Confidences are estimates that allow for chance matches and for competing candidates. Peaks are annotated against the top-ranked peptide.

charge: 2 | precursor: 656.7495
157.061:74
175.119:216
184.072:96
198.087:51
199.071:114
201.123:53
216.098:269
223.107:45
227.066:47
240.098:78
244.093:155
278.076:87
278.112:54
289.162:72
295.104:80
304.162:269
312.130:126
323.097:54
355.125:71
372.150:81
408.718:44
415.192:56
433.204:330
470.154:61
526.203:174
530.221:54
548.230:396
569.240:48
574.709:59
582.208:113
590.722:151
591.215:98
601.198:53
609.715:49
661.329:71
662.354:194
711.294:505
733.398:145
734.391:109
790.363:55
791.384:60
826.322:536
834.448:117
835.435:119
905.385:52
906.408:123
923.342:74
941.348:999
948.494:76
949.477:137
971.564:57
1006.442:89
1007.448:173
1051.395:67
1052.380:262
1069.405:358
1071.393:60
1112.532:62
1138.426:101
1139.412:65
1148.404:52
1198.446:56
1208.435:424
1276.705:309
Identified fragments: 157.061 b1+, 175.119 y1+, 216.098 a2+, 227.066 b2-NH3+, 244.093 b2+, 304.162 y2+, 355.125 b3-NH3+, 372.150 b3+, 415.192 y3-H2O+, 433.204 y3+, 470.154 b4-NH3+, 526.203 y8-H2O++, 530.221 y4-H2O+, 548.230 y4+, 711.294 y5+, 826.322 y6+, 923.342 y7-H2O+, 941.348 y7+, 1051.395 y8-H2O+, 1052.380 y8-NH3+, 1069.405 y8+, 1138.426 y9-H2O+, 1139.412 y9-NH3+
Potential peptides:
1. (ac)-NSQDDYDEER (confidence 99%)
Chemical formula: C51H73N15O26; Precursor mass error: -0.5 ppm; Explained intensity: 56%; Protein: Signal recognition particle subunit SRP72 (SRP72, O76094); Position in protein: 138-147; Order not fixed by the main ion series: none

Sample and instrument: The analysed material came from Homo sapiens. The sample: run type: fraction series; strain: Jurkat; material: cell lysate; extract: ubiquitinated peptides (COFRADIC enrichment); method: Q Exactive. Proteolysis: trypsin. Fragmented using HCD.